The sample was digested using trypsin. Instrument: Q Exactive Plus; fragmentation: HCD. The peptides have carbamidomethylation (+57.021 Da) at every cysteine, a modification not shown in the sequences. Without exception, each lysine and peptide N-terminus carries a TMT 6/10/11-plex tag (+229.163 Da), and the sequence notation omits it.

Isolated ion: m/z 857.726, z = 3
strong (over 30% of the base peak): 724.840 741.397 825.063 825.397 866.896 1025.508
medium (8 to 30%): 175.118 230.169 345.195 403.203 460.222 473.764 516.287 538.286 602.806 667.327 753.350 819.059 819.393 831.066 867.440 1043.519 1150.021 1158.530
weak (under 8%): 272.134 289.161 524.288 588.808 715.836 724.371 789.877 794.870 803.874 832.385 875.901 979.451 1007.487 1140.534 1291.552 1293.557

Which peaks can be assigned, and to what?
175.118 is y1; 289.161 is y2; 403.203 is y3; 516.287 is y4; 741.397 is y6; 345.195 is b1; 460.222 is b2; 473.764 is b4^2; 538.286 is b5^2; 602.806 is b6^2; 667.327 is b7^2; 724.840 is b8^2; 753.350 is b9^2; 803.874 is b10^2; 832.385 is b11^2; 272.134 is y2-NH3; 724.371 is y6-NH3; 867.440 is y8-H3PO4; 1025.508 is y10-H3PO4; 1140.534 is y11-H3PO4; 1007.487 is y16-H3PO4^2; 715.836 is b8-H2O^2; 794.870 is b10-H2O^2; 866.896 is b12-H3PO4^2; 979.451 is b14-H3PO4^2; 825.063 is precursor-H3PO4^3; 230.169 is intact tag; 825.397 is precursor-H3PO4^3 M+1

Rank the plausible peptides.
#1 DDKEEEEDGTGS[Phospho]PQLNNR (99%)

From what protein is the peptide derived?
Beta-arrestin-1 (ARRB1, P49407), residues 401 to 418.

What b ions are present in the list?
b1, b2, b4, b5, b6, b7, b8, b9, b10 and b11.

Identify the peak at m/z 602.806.
Peak m/z 602.806 -> b6^2: the first 6 residues (DDKEEE), charge 2+.